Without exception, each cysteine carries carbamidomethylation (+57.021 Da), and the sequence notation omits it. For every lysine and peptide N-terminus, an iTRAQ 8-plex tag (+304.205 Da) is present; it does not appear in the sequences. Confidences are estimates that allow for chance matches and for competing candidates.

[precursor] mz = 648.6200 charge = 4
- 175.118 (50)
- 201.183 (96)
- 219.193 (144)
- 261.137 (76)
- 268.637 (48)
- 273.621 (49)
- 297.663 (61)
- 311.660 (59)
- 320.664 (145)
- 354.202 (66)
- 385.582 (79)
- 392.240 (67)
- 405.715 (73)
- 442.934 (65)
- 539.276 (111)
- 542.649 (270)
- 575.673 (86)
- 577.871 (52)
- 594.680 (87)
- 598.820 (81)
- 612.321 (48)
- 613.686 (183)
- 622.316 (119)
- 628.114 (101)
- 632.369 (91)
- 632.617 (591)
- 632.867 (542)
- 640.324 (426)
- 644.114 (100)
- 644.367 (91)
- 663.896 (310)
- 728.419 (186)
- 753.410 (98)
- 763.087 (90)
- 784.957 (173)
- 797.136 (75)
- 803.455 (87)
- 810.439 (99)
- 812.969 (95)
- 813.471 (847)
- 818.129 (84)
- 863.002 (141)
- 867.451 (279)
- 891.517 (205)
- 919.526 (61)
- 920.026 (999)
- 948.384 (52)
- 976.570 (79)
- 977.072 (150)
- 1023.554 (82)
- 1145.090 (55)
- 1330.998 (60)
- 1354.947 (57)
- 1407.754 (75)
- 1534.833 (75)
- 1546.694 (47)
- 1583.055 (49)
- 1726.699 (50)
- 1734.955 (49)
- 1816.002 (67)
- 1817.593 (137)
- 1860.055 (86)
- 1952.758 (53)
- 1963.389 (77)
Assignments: [(175.118, "y1 +R"), (577.871, "y4²⁺ +DKK"), (385.582, "y4³⁺"), (663.896, "y6²⁺ +GD"), (442.934, "y6³⁺"), (728.419, "y7²⁺ +E"), (784.957, "y8²⁺ +L"), (813.471, "y9²⁺ +G"), (542.649, "y9³⁺"), (863.002, "y10²⁺ +V"), (575.673, "y10³⁺"), (891.517, "y11²⁺ +G"), (594.680, "y11³⁺"), (920.026, "y12²⁺ +G"), (613.686, "y12³⁺"), (976.570, "y13²⁺ +L"), (392.240, "b1 +S"), (539.276, "b2 +M(ox)"), (640.324, "b3 +T"), (753.410, "b4 +L"), (810.439, "b5 +G"), (867.451, "b6 +G"), (622.316, "b3-H2O"), (803.455, "b6-CH4SO"), (612.321, "a3"), (632.617, "parent-CH4SO⁴⁺"), (644.114, "parent-H2O⁴⁺"), (644.367, "parent-NH3⁴⁺"), (632.867, "parent-CH4SO⁴⁺ iso1"), (977.072, "y13²⁺ iso1")]
Sequences that fit:
1. SM(ox)TLGGVGLEGDDKKR (confidence 0.99)
Modified residues: oxidation on M2 | Calculated mass: 2590.4517 Da | Precursor mass error: -0.3 ppm | Matched intensity: 72% | Measured neutral mass: 2590.451 Da

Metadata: Sampled organism(s): Phaeodactylum tricornutum. Sample conditions: material: cells; fraction: fraction 3. Instrument of acquisition: LTQ Orbitrap Velos.